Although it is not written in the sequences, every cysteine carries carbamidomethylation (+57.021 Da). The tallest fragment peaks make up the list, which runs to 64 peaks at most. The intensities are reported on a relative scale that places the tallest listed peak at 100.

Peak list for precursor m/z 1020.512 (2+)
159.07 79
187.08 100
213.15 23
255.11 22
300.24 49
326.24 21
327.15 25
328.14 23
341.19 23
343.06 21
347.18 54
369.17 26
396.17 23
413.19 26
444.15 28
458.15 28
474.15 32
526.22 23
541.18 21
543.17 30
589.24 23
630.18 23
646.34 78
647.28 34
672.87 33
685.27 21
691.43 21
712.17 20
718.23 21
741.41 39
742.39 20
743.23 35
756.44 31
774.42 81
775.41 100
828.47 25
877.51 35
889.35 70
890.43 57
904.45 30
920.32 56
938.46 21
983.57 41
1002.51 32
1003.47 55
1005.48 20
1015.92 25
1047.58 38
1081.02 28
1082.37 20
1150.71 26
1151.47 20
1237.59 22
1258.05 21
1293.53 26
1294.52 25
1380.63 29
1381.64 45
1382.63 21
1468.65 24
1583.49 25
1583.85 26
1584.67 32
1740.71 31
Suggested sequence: SVISADSSGSFIDGAGLESLK
Confidence: 99%
Runners-up: none
PTMs: none
Chemical formula: C87H142N22O34
Calculated mass: 2039.0059 Da
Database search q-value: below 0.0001
Ion assignments: 159.07 [a2] | 187.08 [b2] | 300.24 [b3] | 347.18 [y3] | 369.17 [b4-H2O] | 458.15 [b5] | 589.24 [y5] | 646.34 [y6] | 647.28 [y6 iso1] | 756.44 [y8-H2O] | 774.42 [y8] | 889.35 [y9] | 1002.51 [y10] | 1293.53 [y13] | 1294.52 [y13 iso1] | 1380.63 [y14] | 1740.71 [y18]

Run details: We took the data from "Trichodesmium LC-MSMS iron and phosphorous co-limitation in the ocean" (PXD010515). Source species: Trichodesmium erythraeum IMS101. Conditions of this sample: strain: IMS101. The digestion used trypsin. These spectra were measured on Orbitrap Fusion. Fragment tolerance: 0.5 m/z.